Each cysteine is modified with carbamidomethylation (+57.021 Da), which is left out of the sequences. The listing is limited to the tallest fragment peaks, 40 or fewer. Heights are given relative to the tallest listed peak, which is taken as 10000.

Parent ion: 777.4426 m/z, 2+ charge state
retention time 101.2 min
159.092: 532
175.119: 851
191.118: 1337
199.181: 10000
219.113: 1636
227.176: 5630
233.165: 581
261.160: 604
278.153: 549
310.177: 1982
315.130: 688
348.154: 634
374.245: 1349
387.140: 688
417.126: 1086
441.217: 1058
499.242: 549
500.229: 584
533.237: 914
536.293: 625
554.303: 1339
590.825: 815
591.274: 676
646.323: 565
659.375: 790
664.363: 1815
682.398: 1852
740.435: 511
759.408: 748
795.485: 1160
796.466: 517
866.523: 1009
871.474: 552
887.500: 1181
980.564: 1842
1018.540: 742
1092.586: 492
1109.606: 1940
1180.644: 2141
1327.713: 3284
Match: LIFAENAIKLMYK - secure
Modifications: none
Elemental formula: C74H120N16O18S
Theoretical neutral mass: 1552.8687 Da
Explained intensity: 80%
Backbone bonds with an ion: 10 of 12
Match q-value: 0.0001
Observed mass: 1552.871 Da
Stretches of unproven order: Y12-K13
Identified fragments: {"internal FA-CO": 191.118, "a2": 199.181, "internal FA": 219.113, "b2": 227.176, "internal IF-CO": 233.165, "internal IF": 261.160, "y2": 310.177, "internal AEN": 315.130, "internal FAE": 348.154, "b3": 374.245, "y3": 441.217, "y4-H2O": 536.293, "y4": 554.303, "y10^2+": 590.825, "y11^2+": 664.363, "y5": 682.398, "b7": 759.408, "y6": 795.485, "y7": 866.523, "y8": 980.564, "y9-NH3": 1092.586, "y9": 1109.606, "y10": 1180.644, "y11": 1327.713}

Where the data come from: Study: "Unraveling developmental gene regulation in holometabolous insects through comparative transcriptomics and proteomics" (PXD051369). The sample was prepared from Bombyx mori. Cryo-milled whole animals lysed in LDS/DTT, short NuPAGE gel run, in-gel trypsin digestion, C18 StageTips; 50 cm C18 nanoLC, Orbitrap Exploris 480, positive mode, top-20 DDA; MaxQuant LFQ. Recorded for this sample: material: whole animal; time: egg, freshly laid (white); stage: egg. Protease: trypsin. Spectra from Orbitrap Exploris 480, fragmentation method HCD.